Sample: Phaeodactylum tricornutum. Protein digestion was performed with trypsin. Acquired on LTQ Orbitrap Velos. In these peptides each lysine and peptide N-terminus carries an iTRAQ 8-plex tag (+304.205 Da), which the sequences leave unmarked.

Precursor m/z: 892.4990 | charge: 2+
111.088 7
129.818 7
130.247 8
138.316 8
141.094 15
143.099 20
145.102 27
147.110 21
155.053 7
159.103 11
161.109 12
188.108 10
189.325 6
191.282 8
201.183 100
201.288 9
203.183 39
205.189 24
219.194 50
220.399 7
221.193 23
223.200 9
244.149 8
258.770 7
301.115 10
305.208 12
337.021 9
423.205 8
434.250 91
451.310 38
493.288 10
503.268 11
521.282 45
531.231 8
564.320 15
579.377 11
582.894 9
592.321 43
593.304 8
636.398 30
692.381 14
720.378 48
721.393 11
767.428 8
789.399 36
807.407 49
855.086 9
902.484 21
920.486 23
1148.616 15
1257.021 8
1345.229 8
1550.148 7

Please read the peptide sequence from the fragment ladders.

At charge 2+, a precursor m/z of 892.4990 gives a neutral mass of 1782.983 Da.

We read the y series from the C-terminus, starting from water plus a proton (19.018):
y1 451.310: +432.292 = K(+304.21)
y? 579.377: +128.067 = a gap, perhaps Q, or A + G
y? 636.398: +57.021 = G
Subtracting the last y ion from MH+: 1147.59 = an open gap

b ladder as read from the N-terminus, with a proton (1.007) as the base:
b1 434.250: +433.243 = E with the terminal +304.21
b2 521.282: +87.032 = S
b3 592.321: +71.039 = A
b4 720.378: +128.057 = Q
b5 807.407: +87.029 = S
b6 920.486: +113.079 = L/I
b8 1148.616: +228.130 = a gap, perhaps D + L/I, or E + V

Together the steps give ESAQSL[228.130 Da]G[128.067 Da]K, with each open stretch written as its mass. Each L may be isoleucine.

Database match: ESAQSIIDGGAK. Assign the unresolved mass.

ID accounts for the 228.130 gap (calc. 228.111).
GA accounts for the 128.067 gap (calc. 128.059).
Total: 1782.994 Da calculated, 1782.983 Da from the precursor.

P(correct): 99%
Annotation: 305.208 (tag ion), 434.250 (b1), 451.310 (y1), 493.288 (a2), 503.268 (b2-H2O), 521.282 (b2), 564.320 (a3), 579.377 (y3), 592.321 (b3), 636.398 (y4), 692.381 (a4), 720.378 (b4), 789.399 (b5-H2O), 807.407 (b5), 902.484 (b6-H2O), 920.486 (b6), 1148.616 (b8)